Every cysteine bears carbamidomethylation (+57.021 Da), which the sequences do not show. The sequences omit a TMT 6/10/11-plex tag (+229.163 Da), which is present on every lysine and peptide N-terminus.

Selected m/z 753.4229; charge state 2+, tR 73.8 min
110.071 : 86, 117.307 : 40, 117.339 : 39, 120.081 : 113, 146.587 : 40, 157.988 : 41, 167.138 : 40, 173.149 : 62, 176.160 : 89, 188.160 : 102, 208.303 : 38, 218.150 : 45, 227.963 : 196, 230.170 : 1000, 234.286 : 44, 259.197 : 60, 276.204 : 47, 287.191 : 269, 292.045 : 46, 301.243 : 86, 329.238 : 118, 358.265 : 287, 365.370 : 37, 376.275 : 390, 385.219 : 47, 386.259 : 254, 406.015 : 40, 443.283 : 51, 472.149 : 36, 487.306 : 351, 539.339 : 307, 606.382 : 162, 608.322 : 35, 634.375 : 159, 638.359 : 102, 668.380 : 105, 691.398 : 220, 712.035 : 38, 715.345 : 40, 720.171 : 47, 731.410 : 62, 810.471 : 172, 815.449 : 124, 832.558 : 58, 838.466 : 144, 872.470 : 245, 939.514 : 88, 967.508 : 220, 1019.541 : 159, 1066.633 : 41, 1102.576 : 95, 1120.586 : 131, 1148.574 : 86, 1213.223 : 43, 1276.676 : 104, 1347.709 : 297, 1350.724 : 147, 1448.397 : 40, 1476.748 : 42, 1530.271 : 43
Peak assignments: y1 (376.275), y2 (539.339), y3 (668.380), y4 (815.449), y5 (872.470), y6 (1019.541), y7 (1120.586), b1 (287.191), b2 (386.259), b3 (487.306), b4 (634.375), b5 (691.398), b6 (838.466), b7 (967.508), y7-H2O (1102.576), a1 (259.197), a2 (358.265), a4 (606.382), a6 (810.471), a7 (939.514), imm F (120.081), whole tag (230.170)
Top hit: GVTFGFQ[Deamidated]YK
Chance of being right: 99%
Modifications: deamidation on Q7; Monoisotopic mass: 1504.8332 Da; Matched intensity: 66%; From protein: Large ribosomal subunit protein uL6 (RpL9, P50882); Position in protein: 81-89

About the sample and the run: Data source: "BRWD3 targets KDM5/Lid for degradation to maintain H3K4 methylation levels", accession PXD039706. Species sampled: Drosophila melanogaster. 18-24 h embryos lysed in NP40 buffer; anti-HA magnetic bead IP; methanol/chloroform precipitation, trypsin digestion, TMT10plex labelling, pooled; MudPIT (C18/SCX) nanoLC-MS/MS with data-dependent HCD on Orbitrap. Recorded for this sample: material: embryos; time: 18-24 h after egg laying; extract: anti-HA immunoprecipitation; mixed conditions: BRWD3-HA IP and Oregon-R control IP, 3 replicates each. Proteins were cut into peptides with trypsin. Fragmentation: HCD; instrument: Orbitrap Fusion.